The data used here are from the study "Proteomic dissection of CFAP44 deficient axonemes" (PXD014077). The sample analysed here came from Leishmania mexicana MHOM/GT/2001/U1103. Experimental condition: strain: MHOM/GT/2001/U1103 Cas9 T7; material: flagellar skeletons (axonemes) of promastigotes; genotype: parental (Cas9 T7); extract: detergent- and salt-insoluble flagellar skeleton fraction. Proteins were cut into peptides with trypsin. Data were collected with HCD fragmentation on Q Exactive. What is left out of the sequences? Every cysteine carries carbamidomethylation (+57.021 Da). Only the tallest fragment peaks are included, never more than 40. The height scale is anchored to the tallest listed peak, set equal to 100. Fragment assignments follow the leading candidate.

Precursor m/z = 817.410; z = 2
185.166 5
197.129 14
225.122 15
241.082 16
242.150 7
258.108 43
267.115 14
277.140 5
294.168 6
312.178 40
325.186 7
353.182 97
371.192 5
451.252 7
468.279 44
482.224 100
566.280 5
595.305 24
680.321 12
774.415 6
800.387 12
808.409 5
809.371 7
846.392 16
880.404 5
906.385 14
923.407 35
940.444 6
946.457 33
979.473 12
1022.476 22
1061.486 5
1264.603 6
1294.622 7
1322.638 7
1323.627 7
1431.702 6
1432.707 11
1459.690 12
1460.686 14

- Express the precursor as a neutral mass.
  The neutral mass is 1632.805 Da, from (m/z − 1.00728) × 2.

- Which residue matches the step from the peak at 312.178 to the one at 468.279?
  It works out to 156.101, which fits arginine (R) (residue mass 156.101).

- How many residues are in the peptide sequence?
  13 residues long.

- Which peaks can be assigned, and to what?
  - y2, 312.178
- y3, 468.279
- y7, 940.444
- b2, 225.122
- b3, 353.182
- b4, 482.224
- b5, 595.305
- b7, 808.409
- b11, 1322.638
- b12, 1459.690
- y2-H2O, 294.168
- y3-NH3, 451.252
- y4-NH3, 566.280
- y5-NH3, 680.321
- y6-NH3, 809.371
- y7-NH3, 923.407
- y8-NH3, 1022.476
- y10-NH3, 1264.603
- a2, 197.129
- a3, 325.186
- a12, 1431.702
- internal LQ, 242.150
- internal QE, 258.108
- internal LQE, 371.192
- b12 isotope, 1460.686

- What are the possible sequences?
  [Gln->pyro-Glu]-QLQELVNENDRHR, probability 99%

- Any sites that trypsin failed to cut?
  It contains 1, located after R11.

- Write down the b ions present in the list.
  b2, b3, b4, b5, b7, b11 and b12.

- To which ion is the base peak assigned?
  m/z 482.224 is labelled b4, which refers to the first 4 residues (QLQE), charge 1+.